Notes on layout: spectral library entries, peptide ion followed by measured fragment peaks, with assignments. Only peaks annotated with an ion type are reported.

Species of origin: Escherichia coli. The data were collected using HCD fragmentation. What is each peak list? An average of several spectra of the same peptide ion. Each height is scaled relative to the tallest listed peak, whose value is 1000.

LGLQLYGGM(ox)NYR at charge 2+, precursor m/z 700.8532
136.076  492 imm. Y
143.118  605 a2
171.113  414 b2
175.119  402 y1
284.197  355 b3
299.172  521 int(GLQ)
384.260  108 a4
395.229  173 b4-NH3
412.256  397 b4
497.345  113 a5
525.338  94 b5
592.284  115 y5-CH4SO
649.305  652 y6-CH4SO
656.280  190 y5
713.304  764 y6
812.369  1000 y7-CH4SO
876.368  924 y7
925.454  659 y8-CH4SO
989.453  481 y8
1053.513  178 y9-CH4SO
1117.510  137 y9
Match confidence: 0.99

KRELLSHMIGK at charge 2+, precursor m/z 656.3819
110.073  370 imm. H
129.103  712 y1-H2O
130.087  131 y1-NH3
147.114  231 y1
186.125  122 y2-H2O
204.136  514 y2
317.220  425 y3
432.760  378 b7(2+)
448.263  207 y4
498.280  1000 b8(2+)
554.821  594 b9(2+)
583.334  223 b10(2+)
585.319  349 y5
592.340  221 y10(2+)
640.425  97 b5
647.383  297 parent-H2O(2+)
647.879  305 parent-NH3(2+)
864.511  208 b7
967.561  88 a8
995.552  282 b8
1108.641  164 b9
Match confidence: 0.99

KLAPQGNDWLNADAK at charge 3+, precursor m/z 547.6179
129.102  938 y1-H2O
130.086  244 y1-NH3
147.113  320 y1
159.092  710 imm. W
218.150  393 y2
313.225  304 b3
404.213  154 y4
512.209  184 int(PQGND)
518.257  643 y5
631.342  1000 y6
824.422  370 b8
932.459  157 y8
Match confidence: 0.99